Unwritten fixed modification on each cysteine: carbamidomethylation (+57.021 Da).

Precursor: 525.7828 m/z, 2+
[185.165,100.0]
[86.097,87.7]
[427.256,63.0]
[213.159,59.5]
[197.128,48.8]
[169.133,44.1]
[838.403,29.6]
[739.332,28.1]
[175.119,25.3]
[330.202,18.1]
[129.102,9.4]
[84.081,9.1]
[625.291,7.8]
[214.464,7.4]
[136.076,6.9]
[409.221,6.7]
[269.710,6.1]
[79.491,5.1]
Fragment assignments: 175.12 is y1, 409.22 is y3, 625.29 is y5, 739.33 is y6, 838.40 is y7, 213.16 is b2, 185.17 is a2, 86.10 is L/I immonium
Assignment: VLVNSEFSR
Certainty: near certain
PTMs: none
Elemental formula: C46H75N13O15
Theoretical neutral mass: 1049.5506 Da
Precursor error: +0.5 ppm
Intensity explained: 61%
Bond coverage: 5 of 8
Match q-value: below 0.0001
Neutral mass: 1049.551 Da

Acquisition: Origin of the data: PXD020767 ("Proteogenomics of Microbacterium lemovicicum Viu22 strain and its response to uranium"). The sample comes from Microbacterium sp. LEw-1055. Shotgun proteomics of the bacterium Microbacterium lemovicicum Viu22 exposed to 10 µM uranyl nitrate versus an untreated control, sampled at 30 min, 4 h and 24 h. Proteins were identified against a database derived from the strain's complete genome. The sample: strain: Viu22. Cleaved with trypsin. MS used: Q Exactive HF.